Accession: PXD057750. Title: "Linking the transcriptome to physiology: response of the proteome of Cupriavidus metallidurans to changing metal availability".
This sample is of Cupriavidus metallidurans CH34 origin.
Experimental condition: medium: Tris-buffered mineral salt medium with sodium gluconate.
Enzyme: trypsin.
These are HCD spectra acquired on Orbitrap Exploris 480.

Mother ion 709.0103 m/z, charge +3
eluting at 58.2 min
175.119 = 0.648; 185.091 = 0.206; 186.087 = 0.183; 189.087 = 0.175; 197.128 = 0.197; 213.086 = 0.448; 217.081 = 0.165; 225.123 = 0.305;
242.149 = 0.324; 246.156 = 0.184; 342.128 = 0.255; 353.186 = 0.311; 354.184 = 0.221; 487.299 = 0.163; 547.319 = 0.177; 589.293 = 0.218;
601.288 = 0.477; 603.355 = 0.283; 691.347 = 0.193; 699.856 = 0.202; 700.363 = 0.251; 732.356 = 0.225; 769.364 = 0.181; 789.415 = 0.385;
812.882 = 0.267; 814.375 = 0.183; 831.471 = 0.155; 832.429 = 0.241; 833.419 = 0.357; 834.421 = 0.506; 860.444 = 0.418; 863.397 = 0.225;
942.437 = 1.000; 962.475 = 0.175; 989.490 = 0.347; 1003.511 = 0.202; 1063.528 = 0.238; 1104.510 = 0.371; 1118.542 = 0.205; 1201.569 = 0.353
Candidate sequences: {"LQGTTSGEYTQDVAN[+0.9840]DIRR": "favoured", "LQGTTSGEYTQ[+0.9840]DVANDIRR": "outside chance"}
Ion assignments (top candidate): 175.12 y1 | 225.12 b2-NH3 | 242.15 b2 | 769.36 y13++ | 812.88 y14++ | 863.40 y15++ | 942.44 y17++